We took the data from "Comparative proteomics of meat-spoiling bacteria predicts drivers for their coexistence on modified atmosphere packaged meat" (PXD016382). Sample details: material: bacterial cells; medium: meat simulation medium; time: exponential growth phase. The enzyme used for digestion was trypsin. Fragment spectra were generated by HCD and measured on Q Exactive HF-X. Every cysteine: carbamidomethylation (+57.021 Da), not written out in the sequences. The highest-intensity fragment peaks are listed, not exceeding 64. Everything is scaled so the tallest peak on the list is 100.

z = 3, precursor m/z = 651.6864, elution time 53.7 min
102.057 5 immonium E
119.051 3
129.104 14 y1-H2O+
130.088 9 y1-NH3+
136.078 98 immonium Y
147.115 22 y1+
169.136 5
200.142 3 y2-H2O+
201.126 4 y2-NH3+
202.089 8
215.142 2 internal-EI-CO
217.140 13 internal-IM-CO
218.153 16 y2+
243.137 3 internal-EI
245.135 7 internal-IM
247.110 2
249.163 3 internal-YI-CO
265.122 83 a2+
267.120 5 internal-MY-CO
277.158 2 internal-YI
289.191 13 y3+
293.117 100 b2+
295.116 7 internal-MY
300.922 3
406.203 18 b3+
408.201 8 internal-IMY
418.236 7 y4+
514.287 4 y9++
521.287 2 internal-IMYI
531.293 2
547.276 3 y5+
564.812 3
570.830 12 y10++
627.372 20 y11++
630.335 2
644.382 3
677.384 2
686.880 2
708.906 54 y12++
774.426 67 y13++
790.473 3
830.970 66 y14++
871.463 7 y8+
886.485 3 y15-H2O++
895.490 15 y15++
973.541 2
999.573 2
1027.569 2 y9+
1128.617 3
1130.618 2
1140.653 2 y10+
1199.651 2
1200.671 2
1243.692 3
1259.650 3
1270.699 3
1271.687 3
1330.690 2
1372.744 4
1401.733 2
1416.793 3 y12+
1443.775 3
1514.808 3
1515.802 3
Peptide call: YEIMYIIRPNIEEAAK
Confidence: firm
Also possible: none close
Modifications: none | Chemical formula: C89H141N21O26S | Theoretical neutral mass: 1952.0077 Da | Backbone bonds with an ion: 13 of 15 | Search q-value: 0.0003 | Organism: Carnobacterium divergens | Order not shown by the fragments: P9-I11